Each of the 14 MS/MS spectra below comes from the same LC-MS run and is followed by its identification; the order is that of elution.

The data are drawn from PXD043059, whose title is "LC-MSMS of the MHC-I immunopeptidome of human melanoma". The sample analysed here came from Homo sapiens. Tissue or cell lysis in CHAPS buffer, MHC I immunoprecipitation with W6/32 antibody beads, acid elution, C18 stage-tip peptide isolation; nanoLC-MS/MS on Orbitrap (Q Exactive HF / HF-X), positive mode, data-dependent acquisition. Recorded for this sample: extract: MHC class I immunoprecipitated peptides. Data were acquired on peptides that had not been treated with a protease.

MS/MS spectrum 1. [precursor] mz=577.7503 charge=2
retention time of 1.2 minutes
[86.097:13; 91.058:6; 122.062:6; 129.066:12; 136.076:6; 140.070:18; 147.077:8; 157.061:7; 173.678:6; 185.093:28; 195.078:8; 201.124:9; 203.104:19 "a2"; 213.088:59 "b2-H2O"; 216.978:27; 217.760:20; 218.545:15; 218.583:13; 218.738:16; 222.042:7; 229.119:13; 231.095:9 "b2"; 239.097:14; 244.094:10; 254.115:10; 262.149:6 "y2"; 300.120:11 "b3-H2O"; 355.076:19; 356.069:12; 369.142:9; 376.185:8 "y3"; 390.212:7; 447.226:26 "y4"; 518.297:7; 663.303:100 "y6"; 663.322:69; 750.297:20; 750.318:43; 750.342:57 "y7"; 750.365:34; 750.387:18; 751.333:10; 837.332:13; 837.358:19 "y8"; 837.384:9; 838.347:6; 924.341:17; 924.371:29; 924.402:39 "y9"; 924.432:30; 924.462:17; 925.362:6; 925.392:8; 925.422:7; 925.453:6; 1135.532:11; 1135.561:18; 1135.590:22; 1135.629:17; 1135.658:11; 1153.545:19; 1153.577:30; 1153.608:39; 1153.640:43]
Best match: ETSSSSEANSR (secure)
Formula: C42H71N15O23
Intensity explained: 29%
Protein: Histone-lysine N-methyltransferase EZH2 (EZH2, Q15910)
Residues: 403-413
Measured neutral mass: 1153.486 Da

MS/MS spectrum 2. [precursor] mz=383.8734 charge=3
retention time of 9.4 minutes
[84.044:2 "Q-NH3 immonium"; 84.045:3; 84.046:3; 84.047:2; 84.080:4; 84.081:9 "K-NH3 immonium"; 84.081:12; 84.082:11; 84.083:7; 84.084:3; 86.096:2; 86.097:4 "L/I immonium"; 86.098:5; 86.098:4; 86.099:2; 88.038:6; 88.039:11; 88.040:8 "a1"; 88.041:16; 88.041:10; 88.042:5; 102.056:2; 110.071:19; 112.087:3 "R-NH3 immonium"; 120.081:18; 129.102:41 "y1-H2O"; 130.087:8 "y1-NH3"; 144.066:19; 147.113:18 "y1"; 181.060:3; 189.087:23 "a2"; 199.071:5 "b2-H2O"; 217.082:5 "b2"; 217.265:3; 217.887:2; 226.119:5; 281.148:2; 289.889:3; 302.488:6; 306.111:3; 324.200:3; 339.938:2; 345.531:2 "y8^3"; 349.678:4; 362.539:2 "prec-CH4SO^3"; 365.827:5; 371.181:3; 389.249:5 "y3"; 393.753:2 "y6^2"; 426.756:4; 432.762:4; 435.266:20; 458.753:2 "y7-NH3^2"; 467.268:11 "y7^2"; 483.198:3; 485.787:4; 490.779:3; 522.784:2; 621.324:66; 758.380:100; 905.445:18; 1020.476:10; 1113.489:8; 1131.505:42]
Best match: DTM[Oxidation]RQINKK (probable)
Formula: C46H84N16O16S
Intensity explained: 23%
Protein: Torsin-1A-interacting protein 2 (TOR1AIP2, Q8NFQ8)
Residues: 205-213
Measured neutral mass: 1148.598 Da

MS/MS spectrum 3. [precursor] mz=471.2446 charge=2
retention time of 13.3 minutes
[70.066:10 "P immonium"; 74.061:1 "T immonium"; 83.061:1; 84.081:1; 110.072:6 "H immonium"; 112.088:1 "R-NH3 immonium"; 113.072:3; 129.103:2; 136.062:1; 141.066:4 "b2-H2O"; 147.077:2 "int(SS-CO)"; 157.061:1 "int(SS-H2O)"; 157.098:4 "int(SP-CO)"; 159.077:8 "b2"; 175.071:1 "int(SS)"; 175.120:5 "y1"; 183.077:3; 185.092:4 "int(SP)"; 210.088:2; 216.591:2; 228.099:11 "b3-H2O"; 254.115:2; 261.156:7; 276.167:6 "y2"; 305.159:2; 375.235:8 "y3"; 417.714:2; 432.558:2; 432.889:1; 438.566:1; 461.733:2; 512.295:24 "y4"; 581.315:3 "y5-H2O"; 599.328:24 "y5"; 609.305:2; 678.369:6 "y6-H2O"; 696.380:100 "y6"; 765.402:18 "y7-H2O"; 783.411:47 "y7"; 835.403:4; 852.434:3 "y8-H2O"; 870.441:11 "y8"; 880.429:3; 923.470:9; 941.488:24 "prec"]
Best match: ASSPSHVTR (secure)
Formula: C38H64N14O14
Intensity explained: 86%
Protein: A-kinase anchor protein 6 (AKAP6, Q13023)
Residues: 608-616
Measured neutral mass: 940.475 Da

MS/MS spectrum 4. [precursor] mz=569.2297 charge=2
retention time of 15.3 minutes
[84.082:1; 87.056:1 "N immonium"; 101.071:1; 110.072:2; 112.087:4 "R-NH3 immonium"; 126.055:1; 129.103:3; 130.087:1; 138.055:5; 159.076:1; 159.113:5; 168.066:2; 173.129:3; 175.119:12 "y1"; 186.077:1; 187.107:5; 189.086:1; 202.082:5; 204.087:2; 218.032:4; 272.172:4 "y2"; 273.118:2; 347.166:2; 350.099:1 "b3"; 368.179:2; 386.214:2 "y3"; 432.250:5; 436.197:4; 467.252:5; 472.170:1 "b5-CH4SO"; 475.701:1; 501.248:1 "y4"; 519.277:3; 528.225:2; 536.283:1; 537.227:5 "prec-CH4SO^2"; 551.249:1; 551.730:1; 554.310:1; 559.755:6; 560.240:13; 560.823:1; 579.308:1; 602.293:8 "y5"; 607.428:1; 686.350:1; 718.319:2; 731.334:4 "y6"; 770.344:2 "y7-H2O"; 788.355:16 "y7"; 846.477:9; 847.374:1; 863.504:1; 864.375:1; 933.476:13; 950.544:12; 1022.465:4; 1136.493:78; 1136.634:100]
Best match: DSM[Oxidation]GETDNPR (probable)
Formula: C42H68N14O21S
Intensity explained: 16%
Protein: Proto-oncogene c-Rel (REL, Q04864)
Residues: 504-513
Measured neutral mass: 1136.445 Da

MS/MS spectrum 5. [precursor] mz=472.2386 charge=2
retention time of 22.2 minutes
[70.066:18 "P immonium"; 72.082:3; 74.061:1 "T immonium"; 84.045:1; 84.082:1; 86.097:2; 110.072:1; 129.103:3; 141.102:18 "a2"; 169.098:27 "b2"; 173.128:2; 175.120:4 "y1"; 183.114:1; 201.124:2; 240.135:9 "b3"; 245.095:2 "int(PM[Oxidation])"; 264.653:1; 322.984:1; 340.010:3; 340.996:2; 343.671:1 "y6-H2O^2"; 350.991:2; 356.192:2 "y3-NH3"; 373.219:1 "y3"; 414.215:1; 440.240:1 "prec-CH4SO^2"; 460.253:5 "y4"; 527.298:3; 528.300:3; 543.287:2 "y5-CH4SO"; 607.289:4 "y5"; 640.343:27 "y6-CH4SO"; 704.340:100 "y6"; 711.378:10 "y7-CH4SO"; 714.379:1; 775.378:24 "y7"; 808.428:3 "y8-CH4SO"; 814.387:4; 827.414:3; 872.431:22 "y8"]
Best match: APAPM[Oxidation]SPTR (secure)
Formula: C39H66N12O13S
Intensity explained: 87%
Protein: Sodium channel modifier 1 (SCNM1, Q9BWG6)
Residues: 178-186
Measured neutral mass: 942.463 Da

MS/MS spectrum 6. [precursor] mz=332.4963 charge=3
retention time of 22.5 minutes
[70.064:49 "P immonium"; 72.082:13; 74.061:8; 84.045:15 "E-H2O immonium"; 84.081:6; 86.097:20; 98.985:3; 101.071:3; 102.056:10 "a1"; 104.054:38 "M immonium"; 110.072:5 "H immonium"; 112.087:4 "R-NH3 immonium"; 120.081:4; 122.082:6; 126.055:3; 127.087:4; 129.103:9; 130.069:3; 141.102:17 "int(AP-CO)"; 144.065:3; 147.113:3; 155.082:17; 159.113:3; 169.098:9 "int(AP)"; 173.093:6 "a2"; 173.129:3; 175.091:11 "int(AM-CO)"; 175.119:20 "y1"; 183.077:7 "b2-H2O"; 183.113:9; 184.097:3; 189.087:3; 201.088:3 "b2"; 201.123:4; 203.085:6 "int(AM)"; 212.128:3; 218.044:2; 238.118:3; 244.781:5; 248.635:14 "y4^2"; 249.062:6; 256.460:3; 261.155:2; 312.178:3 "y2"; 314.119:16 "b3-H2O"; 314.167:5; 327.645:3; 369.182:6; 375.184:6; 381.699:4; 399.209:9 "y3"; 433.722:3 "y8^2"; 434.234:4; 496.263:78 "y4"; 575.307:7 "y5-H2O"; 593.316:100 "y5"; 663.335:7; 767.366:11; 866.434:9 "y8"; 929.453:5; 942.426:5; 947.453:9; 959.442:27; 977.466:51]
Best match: EAMAPPSHR (secure)
Formula: C41H66N14O13S
Intensity explained: 60%
Protein: Proline-, glutamic acid- and leucine-rich protein 1 (PELP1, Q8IZL8)
Residues: 503-511
Measured neutral mass: 994.467 Da

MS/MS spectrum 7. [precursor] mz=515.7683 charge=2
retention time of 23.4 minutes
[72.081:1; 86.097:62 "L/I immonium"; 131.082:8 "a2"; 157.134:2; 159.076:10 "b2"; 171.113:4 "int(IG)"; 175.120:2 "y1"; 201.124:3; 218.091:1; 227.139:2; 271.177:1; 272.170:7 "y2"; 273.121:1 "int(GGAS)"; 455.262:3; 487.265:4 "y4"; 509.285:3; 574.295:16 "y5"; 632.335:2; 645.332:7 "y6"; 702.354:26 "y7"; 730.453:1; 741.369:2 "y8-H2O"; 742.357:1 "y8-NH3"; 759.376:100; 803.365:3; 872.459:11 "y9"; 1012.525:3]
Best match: SAIGGASSQPR (secure)
Formula: C41H71N15O16
Intensity explained: 56%
Protein: Talin rod domain-containing protein 1 (TLNRD1, Q9H1K6)
Residues: 20-30
Measured neutral mass: 1029.522 Da

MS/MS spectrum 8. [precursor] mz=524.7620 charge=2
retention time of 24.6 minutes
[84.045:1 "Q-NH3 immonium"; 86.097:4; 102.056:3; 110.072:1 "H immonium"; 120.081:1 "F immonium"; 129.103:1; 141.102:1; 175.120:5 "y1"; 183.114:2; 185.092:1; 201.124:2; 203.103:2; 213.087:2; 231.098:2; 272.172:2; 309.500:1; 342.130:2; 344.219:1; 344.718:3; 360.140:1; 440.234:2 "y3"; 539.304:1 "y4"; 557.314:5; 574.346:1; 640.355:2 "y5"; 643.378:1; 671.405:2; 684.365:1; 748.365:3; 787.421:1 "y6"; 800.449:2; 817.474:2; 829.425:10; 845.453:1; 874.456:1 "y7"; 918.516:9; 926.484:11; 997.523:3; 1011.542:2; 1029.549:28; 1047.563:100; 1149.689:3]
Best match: SSSFTVHQR (probable)
Formula: C44H69N15O15
Intensity explained: 7%
Protein: Zinc finger protein 620 (ZNF620, Q6ZNG0)
Residues: 320-328
Measured neutral mass: 1047.509 Da

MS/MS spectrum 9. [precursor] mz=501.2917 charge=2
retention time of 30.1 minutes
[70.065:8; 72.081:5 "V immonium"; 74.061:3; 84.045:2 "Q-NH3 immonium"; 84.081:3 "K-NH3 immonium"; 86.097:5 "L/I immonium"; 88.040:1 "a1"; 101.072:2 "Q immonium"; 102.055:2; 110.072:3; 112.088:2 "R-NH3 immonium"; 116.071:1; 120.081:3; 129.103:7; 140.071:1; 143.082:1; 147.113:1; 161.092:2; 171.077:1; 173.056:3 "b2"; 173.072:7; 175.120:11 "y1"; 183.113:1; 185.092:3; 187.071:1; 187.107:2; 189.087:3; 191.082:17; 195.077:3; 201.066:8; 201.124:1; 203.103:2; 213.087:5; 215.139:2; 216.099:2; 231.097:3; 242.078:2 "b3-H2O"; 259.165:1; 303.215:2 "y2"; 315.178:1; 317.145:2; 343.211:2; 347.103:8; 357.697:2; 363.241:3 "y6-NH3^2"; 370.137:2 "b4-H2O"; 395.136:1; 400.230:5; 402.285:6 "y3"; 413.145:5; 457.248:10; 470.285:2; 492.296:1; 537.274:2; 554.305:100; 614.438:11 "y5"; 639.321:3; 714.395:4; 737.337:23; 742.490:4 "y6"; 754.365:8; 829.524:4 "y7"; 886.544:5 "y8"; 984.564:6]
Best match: DGSQLVVKR (secure)
Formula: C42H76N14O14
Intensity explained: 20%
Protein: Lysine-specific demethylase 4A (KDM4A, O75164)
Residues: 992-1000
Measured neutral mass: 1000.569 Da

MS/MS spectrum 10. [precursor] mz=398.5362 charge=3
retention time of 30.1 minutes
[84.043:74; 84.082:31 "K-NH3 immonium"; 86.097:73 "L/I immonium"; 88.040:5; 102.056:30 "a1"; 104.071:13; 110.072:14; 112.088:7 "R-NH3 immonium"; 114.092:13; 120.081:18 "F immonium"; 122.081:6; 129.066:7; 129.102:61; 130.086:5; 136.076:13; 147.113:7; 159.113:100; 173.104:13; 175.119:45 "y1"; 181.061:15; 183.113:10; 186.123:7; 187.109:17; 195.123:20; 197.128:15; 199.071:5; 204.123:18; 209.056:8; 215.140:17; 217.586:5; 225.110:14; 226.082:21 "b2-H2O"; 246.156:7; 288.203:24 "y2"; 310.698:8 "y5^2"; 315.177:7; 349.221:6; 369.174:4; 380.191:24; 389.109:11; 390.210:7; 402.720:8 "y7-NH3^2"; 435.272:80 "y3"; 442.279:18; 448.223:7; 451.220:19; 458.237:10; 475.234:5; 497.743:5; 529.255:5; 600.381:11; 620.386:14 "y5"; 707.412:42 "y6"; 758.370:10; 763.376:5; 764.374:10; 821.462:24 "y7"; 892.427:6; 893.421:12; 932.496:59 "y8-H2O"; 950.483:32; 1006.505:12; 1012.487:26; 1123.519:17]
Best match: ENENSGKFLR (secure)
Formula: C50H80N16O18
Intensity explained: 39%
Protein: Pleckstrin homology domain-containing family A member 1 (PLEKHA1, Q9HB21)
Residues: 18-27
Measured neutral mass: 1192.587 Da

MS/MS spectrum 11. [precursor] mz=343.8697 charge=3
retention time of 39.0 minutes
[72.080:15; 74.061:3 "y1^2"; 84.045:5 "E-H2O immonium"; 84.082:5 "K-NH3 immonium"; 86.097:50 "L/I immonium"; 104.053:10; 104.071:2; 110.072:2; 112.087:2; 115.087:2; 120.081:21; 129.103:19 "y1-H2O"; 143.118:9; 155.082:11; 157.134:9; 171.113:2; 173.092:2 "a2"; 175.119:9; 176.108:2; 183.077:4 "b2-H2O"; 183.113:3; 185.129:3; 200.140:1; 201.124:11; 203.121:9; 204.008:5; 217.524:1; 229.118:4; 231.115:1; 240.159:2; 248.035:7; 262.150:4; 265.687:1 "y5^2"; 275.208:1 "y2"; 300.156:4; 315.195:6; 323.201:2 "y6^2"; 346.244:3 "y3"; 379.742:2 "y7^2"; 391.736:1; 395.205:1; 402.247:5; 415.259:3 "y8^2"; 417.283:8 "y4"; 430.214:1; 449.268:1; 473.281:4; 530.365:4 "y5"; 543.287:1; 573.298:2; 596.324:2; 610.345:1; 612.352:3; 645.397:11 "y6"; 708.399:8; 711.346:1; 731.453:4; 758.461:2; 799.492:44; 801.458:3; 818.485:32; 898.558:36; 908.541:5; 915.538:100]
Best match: EAALDLAAKK (secure)
Formula: C45H80N12O15
Intensity explained: 23%
Protein: Dynein axonemal heavy chain 9 (DNAH9, Q9NYC9)
Residues: 3943-3952
Measured neutral mass: 1028.587 Da

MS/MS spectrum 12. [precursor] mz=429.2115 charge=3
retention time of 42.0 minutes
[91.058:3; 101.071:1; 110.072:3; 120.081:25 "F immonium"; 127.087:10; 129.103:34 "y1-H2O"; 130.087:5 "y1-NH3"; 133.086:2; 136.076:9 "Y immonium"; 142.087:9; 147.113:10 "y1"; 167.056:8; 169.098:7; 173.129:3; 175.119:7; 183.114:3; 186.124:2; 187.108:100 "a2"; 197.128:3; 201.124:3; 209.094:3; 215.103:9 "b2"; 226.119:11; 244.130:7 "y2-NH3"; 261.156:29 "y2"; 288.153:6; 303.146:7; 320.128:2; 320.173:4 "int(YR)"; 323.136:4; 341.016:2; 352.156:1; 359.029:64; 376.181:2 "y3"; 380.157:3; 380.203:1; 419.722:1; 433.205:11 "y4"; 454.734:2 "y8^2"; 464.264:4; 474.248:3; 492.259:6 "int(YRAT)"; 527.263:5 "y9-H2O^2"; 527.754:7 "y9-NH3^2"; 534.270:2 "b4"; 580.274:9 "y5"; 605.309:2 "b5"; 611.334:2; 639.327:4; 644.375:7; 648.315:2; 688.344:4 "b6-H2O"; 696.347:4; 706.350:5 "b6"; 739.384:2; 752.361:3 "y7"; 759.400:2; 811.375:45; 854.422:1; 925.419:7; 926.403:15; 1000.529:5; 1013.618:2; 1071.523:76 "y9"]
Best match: DVYRATFGDNK (secure)
Formula: C56H84N16O19
Intensity explained: 57%
Protein: Prolyl endopeptidase-like (PREPL, Q4J6C6)
Residues: 229-239
Measured neutral mass: 1284.613 Da

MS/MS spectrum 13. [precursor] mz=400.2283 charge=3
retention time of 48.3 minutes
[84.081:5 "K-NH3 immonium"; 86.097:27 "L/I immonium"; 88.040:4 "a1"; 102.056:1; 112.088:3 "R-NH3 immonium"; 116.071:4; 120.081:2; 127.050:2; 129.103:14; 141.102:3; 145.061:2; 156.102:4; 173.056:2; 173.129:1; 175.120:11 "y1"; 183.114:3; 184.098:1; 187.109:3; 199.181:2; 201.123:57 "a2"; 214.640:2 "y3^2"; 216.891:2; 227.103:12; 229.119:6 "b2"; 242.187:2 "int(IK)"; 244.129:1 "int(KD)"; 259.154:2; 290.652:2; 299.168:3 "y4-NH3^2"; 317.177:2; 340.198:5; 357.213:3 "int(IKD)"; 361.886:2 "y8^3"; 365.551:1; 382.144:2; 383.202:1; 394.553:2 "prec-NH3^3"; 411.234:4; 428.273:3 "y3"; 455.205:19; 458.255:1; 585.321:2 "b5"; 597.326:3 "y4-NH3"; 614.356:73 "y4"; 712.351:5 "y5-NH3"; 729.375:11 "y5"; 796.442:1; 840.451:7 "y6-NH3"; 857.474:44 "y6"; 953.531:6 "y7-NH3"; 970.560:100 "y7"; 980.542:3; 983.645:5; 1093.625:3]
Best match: DIIKDWPRR (secure)
Formula: C54H87N17O14
Intensity explained: 78%
Protein: Treslin (TICRR, Q7Z2Z1)
Residues: 1680-1688
Measured neutral mass: 1197.663 Da

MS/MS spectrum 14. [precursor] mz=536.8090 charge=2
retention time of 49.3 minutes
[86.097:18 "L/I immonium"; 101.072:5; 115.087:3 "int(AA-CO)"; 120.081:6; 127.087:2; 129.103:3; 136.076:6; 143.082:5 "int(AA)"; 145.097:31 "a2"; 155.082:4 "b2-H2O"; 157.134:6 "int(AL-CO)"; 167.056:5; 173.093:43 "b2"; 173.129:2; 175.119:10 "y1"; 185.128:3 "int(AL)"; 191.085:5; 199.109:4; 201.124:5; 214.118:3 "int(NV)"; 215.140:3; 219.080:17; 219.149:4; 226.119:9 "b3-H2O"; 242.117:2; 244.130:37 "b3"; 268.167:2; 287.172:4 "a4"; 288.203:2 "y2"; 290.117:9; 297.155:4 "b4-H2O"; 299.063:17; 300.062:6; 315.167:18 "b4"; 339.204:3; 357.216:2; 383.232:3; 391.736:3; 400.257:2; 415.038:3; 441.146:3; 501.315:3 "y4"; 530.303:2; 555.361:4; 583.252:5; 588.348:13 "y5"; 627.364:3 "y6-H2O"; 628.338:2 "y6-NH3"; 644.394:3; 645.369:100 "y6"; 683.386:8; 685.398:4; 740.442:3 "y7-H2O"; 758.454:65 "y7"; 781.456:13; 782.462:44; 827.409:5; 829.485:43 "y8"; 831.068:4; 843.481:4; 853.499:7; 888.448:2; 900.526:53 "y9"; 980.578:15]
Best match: TAAALGSNVIR (secure)
Formula: C45H81N15O15
Intensity explained: 67%
Protein: Melanophilin (MLPH, Q9BV36)
Residues: 289-299
Measured neutral mass: 1071.603 Da